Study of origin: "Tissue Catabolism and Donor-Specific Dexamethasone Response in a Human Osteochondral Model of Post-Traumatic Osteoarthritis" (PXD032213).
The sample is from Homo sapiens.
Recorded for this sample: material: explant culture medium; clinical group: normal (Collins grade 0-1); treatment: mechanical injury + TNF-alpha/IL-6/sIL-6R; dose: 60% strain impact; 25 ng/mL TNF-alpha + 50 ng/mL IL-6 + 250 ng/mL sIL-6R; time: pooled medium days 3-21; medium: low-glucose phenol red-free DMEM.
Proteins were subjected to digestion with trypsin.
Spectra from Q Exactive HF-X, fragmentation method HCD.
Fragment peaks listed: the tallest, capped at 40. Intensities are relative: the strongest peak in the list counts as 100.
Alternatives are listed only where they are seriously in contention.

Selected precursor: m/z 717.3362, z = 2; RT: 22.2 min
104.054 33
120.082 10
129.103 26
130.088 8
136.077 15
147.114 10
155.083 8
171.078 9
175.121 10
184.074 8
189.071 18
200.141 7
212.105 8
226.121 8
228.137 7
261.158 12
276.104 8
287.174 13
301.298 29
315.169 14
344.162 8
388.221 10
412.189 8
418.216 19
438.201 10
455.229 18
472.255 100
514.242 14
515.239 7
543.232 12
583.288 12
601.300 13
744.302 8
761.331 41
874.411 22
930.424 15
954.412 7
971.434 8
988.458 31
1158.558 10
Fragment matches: 104.054 imm. M; 129.103 y1-H2O; 130.088 y1-NH3; 147.114 y1; 189.071 b2; 200.141 internal-LN-CO; 212.105 internal-PN; 228.137 internal-LN; 261.158 y2; 276.104 b3; 315.169 internal-GSGL; 455.229 y4-NH3; 472.255 y4; 543.232 b6-NH3; 583.288 y5-H2O; 601.300 y5; 744.302 y6-NH3; 761.331 y6; 874.411 y7; 971.434 y8-NH3; 988.458 y8; 1158.558 y10
Putative IDs: {"MGSGLNLC[+57.0215]EPNNK": "near certain, 99%"}
Precursor mass error: +9.7 ppm; Bond coverage: 9 of 12; Species: Homo sapiens; Observed mass: 1432.658 Da; Residues whose order the peaks leave open: M1-G2, G4-L5, P10-N11